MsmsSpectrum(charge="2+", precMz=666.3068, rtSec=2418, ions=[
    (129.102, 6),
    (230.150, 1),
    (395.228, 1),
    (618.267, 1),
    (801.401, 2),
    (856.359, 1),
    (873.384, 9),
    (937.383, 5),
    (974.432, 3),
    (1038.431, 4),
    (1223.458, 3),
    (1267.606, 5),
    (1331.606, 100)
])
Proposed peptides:
  RM(ox)NEAFGDTKF | fairly confident
Modifications: oxidation on M2; Calculated mass: 1330.5976 Da; Mass error: +1.1 ppm; Intensity explained: 87%; Protein: Transcription intermediary factor 1-beta (TRIM28, Q13263); Position in protein: 795-805; Measured neutral mass: 1330.599 Da; Order not fixed by the main ion series: R1-A5, F6-D8, K10-F11
Fragment annotation: 395.228 is y3, 618.267 is b5, 873.384 is b8-CH4SO, 937.383 is b8, 974.432 is b9-CH4SO, 1038.431 is b9, 1331.606 is precursor

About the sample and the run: Taxon: Homo sapiens. Sample conditions: run type: fraction series; strain: SK-N-MC expressing HLA-A*02:01; material: cells; health: Ewing sarcoma; treatment: untreated; extract: HLA class I peptides (bb7.2 immunoprecipitation); fraction: 10. The peptides were not produced by a protease digestion step. Data were collected on Orbitrap Fusion.